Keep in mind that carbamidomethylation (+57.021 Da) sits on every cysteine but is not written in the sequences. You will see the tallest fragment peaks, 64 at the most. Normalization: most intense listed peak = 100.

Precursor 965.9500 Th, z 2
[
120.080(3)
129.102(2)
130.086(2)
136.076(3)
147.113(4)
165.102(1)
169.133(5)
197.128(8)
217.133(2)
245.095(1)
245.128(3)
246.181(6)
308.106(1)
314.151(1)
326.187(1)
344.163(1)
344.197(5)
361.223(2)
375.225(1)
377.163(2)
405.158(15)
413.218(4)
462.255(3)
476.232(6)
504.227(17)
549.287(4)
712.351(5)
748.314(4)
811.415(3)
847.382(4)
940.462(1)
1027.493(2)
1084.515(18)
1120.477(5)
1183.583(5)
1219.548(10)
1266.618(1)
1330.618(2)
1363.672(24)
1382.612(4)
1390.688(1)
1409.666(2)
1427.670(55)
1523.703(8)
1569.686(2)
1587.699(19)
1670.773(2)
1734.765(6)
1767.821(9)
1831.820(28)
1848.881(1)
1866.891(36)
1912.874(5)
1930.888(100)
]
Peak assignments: 147.11 -> y1, 246.18 -> y2, 375.23 -> y3, 462.26 -> y4, 549.29 -> y5, 712.35 -> y6, 811.42 -> y7, 940.46 -> y8, 1027.49 -> y9, 1084.52 -> y10, 1183.58 -> y11, 1330.62 -> y12, 1427.67 -> y13, 1587.70 -> y14, 1734.77 -> y15, 1831.82 -> y16, 197.13 -> b2, 344.20 -> b3, 504.23 -> b4, 748.31 -> b6, 847.38 -> b7, 1120.48 -> b10, 1219.55 -> b11, 1382.61 -> b12, 129.10 -> y1-H2O, 130.09 -> y1-NH3, 1266.62 -> y12-CH4SO, 1363.67 -> y13-CH4SO, 1409.67 -> y13-H2O, 1523.70 -> y14-CH4SO, 1569.69 -> y14-H2O, 1670.77 -> y15-CH4SO, 1767.82 -> y16-CH4SO, 326.19 -> b3-H2O, 169.13 -> a2, 476.23 -> a4, 1930.89 -> precursor, 217.13 -> internal PF-CO, 245.10 -> internal PM(+15.99), 245.13 -> internal PF, 308.11 -> internal FC, 344.16 -> internal PM(+15.99)V, 405.16 -> internal PFC, 120.08 -> immonium F, 136.08 -> immonium Y
Assignment: VPFCPM(+15.99)VGSEVYSSEVK - very high, 99%
Formula: C85H131N19O28S2; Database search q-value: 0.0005; Observed mass: 1929.885 Da; Stretches of unproven order: none

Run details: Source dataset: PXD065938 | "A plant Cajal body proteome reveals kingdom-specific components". Sample: Nicotiana benthamiana. Conditions of this sample: material: leaf nuclear fractions and isolated Cajal bodies; extract: fluorescence-activated sorted nuclei and particles, crosslink reversed; method: label-free, Orbitrap Exploris 480, top20 HCD; pooled peak list. Cleavage enzyme: trypsin. Where isotope peaks gave a fragment's charge, it was converted to its singly charged m/z.